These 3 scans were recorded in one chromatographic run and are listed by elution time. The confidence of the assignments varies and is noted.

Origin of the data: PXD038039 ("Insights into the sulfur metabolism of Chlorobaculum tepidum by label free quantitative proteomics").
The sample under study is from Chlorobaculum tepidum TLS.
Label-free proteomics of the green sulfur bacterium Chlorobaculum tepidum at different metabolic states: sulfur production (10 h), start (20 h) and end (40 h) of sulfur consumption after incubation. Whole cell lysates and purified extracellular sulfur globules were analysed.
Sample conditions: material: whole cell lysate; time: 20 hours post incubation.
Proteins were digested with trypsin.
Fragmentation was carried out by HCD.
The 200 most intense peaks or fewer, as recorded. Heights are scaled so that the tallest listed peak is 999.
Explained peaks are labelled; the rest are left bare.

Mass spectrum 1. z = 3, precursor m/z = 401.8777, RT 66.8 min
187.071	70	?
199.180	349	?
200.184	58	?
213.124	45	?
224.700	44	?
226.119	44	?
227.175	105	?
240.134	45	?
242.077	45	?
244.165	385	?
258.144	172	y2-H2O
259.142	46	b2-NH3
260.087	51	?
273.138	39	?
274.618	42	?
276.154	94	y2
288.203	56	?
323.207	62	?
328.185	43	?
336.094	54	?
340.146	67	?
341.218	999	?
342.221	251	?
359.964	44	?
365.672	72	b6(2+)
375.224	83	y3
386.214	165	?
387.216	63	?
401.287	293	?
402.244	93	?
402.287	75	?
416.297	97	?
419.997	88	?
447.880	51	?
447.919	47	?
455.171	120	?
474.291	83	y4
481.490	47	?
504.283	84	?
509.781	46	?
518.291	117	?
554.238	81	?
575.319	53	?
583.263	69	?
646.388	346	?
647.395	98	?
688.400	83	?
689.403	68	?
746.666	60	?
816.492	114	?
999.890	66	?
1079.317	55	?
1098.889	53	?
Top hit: FKDAMHVVEK, 90%

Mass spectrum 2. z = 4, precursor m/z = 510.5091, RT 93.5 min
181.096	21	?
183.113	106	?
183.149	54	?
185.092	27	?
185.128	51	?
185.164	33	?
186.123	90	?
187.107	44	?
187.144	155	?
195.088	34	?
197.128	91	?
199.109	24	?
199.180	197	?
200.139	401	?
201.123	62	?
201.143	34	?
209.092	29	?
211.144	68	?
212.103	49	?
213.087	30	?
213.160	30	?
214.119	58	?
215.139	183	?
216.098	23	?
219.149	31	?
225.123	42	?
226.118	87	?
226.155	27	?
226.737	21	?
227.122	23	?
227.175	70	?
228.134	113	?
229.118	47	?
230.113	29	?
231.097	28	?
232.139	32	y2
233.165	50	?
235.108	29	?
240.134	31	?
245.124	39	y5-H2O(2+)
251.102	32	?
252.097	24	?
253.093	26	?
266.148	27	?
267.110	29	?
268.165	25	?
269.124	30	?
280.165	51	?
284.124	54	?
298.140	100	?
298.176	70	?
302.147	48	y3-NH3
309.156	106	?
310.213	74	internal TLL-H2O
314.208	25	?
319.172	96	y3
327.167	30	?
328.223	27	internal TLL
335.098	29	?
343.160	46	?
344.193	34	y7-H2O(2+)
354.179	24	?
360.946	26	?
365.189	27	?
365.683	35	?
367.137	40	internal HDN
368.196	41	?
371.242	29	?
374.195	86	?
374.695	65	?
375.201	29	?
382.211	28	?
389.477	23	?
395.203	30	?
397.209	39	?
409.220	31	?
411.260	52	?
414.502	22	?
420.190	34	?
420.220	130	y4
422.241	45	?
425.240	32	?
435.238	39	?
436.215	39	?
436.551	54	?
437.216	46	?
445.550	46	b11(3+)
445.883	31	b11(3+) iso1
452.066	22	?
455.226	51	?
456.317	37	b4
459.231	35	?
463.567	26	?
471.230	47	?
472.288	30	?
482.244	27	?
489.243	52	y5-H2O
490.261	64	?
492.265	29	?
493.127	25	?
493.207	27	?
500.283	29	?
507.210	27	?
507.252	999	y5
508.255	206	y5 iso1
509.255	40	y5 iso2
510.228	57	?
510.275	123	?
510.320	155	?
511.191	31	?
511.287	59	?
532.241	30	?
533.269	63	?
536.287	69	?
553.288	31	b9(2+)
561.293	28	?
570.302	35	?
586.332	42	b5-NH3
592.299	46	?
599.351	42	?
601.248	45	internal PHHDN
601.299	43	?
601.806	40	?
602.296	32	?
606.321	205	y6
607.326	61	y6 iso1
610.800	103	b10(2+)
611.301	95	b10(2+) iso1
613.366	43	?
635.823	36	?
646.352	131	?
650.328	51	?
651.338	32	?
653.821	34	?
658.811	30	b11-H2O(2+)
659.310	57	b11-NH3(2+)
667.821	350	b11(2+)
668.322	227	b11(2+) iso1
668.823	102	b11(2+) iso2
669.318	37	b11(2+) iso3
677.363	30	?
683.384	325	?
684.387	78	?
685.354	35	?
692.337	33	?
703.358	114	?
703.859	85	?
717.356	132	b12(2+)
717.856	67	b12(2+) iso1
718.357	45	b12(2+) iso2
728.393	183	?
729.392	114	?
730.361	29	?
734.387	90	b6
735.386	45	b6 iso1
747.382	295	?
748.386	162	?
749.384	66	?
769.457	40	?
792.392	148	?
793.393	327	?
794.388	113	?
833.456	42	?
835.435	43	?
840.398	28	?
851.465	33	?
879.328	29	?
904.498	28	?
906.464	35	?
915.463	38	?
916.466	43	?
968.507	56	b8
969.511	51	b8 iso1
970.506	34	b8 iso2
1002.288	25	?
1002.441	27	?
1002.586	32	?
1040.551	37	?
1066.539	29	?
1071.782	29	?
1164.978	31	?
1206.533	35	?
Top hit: KTLLM(ox)MPHHDNVVSTSGR, 65%; KTLLMM(ox)PHHDNVVSTSGR, 30%
The doubt is over which residue is modified.

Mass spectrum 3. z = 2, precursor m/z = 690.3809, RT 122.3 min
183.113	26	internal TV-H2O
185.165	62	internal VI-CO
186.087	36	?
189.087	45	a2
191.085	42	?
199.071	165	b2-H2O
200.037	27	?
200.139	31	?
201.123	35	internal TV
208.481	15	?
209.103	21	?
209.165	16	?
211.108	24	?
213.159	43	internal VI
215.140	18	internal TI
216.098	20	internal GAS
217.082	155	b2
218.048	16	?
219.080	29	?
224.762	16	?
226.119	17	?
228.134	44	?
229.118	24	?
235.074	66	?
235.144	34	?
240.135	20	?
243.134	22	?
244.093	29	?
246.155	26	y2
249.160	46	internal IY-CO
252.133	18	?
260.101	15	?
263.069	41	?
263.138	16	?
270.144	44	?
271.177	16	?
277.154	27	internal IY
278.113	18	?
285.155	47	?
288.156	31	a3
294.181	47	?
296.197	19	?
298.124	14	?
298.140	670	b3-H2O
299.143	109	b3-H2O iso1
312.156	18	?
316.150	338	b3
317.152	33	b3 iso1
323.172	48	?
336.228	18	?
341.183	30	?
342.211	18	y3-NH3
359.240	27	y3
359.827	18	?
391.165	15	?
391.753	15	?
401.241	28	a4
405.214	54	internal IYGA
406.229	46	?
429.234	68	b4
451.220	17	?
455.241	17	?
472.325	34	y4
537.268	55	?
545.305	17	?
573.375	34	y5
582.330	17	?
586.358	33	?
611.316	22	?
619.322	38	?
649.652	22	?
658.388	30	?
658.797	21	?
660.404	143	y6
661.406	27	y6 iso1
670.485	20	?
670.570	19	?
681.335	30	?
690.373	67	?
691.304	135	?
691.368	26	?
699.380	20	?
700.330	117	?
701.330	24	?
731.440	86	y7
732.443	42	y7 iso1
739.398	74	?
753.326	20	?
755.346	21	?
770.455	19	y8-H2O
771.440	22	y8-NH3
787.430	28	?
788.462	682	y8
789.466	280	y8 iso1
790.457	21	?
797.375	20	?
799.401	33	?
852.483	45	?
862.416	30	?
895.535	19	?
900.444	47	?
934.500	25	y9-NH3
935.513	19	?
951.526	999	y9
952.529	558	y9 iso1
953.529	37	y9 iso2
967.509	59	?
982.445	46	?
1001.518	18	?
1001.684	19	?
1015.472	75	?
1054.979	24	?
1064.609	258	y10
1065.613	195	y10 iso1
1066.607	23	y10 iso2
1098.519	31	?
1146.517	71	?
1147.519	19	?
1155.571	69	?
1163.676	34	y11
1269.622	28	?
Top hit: DTVIYGASTILAR, 99%
Probably mixed in: SM(ox)MDTVYNEFK [z=2] - 235.074: b2 | 294.181: y2 | 537.268: y4 | 700.330: y5 | 799.401: y6 | 900.444: y7 | 1015.472: y8 | 1146.517: y9